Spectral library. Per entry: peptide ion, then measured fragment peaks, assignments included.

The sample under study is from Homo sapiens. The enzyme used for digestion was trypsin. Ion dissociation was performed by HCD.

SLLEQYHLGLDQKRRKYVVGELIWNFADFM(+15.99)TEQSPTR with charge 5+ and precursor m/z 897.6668
120.081|92.3 imm F
130.066|13.1
159.092|45.1 imm W
173.129|48.6 a2
175.120|13.8 y1
201.124|34.3 b2
214.086|10.8
234.125|8.1
284.104|18.1
301.131|17.1 internal YH
314.208|10.4 b3
334.141|10.4 internal FAD
373.221|51.4 y3
460.253|70.0 y4
465.201|12.9
474.218|8.6 y8-H2O(2+)
547.752|8.8 y9-H2O(2+)
556.757|11.1 y9(2+)
571.292|10.2
588.313|55.6 y5
691.318|7.8
717.355|45.8 y6
726.335|12.6
797.941|9.3
800.399|8.5 y7-H2O
801.379|9.8 y7-NH3
818.402|100.0 y7
847.143|9.2
866.821|9.0
876.157|38.2 b22(3+)
901.439|17.4 y8-CH4SO
904.521|7.3
906.974|24.6
910.159|7.9
913.854|55.1 b23(3+)
947.186|10.0
965.437|37.5 y8
970.887|7.5
972.496|15.4
975.883|20.8 b24(3+)
984.520|7.8 b8
1013.898|66.3 b25(3+)
1020.548|8.5
1048.519|11.2
1052.573|7.7
1056.561|12.1
1058.240|8.8
1062.912|11.5 b26(3+)
1070.558|23.2
1086.595|9.9 b27(3+)
1112.508|17.5 y9
1119.261|9.3
1124.939|38.4 b28(3+)
1163.538|18.0 y10-CH4SO
1209.530|9.8 y10-H2O
1213.689|7.3
1227.528|32.9 y10
1257.689|8.7
1269.656|12.3 b11
1270.687|8.5
1298.575|15.0 y11
1313.734|13.9 b22(2+)
1370.279|23.8 b23(2+)
1451.653|7.4
Estimated probability: 0.99